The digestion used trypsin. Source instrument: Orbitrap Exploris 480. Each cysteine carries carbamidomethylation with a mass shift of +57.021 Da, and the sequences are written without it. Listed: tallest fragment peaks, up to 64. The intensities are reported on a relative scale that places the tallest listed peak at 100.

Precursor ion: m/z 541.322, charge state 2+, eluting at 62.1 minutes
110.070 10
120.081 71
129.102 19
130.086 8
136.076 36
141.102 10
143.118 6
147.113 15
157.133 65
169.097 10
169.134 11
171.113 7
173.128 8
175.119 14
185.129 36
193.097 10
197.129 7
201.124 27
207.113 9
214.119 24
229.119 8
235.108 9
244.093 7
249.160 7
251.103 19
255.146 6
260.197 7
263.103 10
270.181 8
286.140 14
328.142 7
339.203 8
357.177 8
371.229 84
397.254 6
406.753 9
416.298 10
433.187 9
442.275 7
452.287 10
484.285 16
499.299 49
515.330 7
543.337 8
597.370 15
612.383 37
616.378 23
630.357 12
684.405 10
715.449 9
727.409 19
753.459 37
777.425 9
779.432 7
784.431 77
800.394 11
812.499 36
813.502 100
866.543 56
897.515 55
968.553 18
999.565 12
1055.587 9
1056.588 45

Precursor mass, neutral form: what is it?
1080.629 Da, which is the difference m/z − 1.00728 multiplied by 2.

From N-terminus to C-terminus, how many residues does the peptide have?
Length: 11 residues.

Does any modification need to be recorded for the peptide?
None to report.

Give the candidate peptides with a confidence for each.
LALGDIGGIPR - 99%

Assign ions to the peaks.
157.133: a2
175.119: y1
185.129: b2
255.146: y2-NH3
286.140: internal LGD
357.177: internal ALGD
442.275: y4
499.299: y5
612.383: y6
727.409: y7
784.431: y8
897.515: y9
968.553: y10